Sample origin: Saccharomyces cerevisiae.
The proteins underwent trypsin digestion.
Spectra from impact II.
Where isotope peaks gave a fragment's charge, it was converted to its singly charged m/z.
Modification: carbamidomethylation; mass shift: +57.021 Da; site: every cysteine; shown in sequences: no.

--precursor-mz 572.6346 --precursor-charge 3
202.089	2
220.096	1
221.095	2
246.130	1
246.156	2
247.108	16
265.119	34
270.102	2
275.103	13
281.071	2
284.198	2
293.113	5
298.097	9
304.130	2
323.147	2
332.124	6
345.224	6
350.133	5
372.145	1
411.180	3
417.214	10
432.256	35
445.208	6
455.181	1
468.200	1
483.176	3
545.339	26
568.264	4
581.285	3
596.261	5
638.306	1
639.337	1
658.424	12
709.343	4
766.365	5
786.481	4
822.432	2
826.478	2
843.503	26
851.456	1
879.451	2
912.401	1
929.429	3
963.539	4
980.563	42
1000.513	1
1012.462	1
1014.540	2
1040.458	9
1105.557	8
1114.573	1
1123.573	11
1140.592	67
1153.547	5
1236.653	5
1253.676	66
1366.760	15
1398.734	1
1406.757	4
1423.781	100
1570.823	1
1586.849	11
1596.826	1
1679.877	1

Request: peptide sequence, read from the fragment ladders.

The uncharged mass of the precursor at m/z 572.6346 (3+) is 1714.882 Da.

y series, read from the C-terminus, beginning at water plus a proton (19.018):
y2 246.156: +227.138 = a mass that would fit A + R, or L/I + N, or Q + V
y3 345.224: +99.068 = V
y4 432.256: +87.032 = S
y5 545.339: +113.083 = L/I
y6 658.424: +113.085 = L/I
y7 786.481: +128.057 = Q
y8 843.503: +57.022 = G
y9 980.563: +137.060 = H
y10 1140.592: +160.029 = C(+57.02)
y11 1253.676: +113.084 = L/I
y12 1366.760: +113.084 = L/I
y13 1423.781: +57.021 = G
y14 1586.849: +163.068 = Y
Between the last y ion and the whole peptide (MH+): 129.04 = E

b ions read from the N-terminal end; the starting point is a proton (1.007):
b2 293.113: +292.106 = a mass that would fit E + Y
b3 350.133: +57.020 = G

Combined: EYGLLCHGQLLSV[gap 227.138]. These steps give only the mass of each gap. Leu and Ile weigh the same, so both are written L.

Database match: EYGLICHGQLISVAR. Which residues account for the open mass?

AR accounts for the 227.138 gap (calc. 227.138).
The whole peptide comes to 1714.882 Da, against 1714.882 measured.

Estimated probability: 99%
Explained peaks: 1423.781: y13, 1140.592: y10, 1253.676: y11, 980.563: y9, 432.256: y4, 265.119: a2, 843.503: y8, 545.339: y5, 1366.760: y12, 275.103: b2-H2O, 658.424: y6, 1586.849: y14, 1123.573: y10-NH3, 298.097: internal CH, 1040.458: b9-H2O, 332.124: b3-H2O, 445.208: b4-H2O, 345.224: y3, 1236.653: y11-NH3, 350.133: b3, 1153.547: b10-H2O, 293.113: b2, 786.481: y7, 1406.757: y13-NH3, 963.539: y9-NH3, 483.176: internal CHGQ, 411.180: internal ICH, 826.478: y8-NH3, 246.156: y2, 284.198: internal GLI, 323.147: internal HGQ, 270.102: internal CH-CO, 468.200: internal ICHG, 912.401: b8-H2O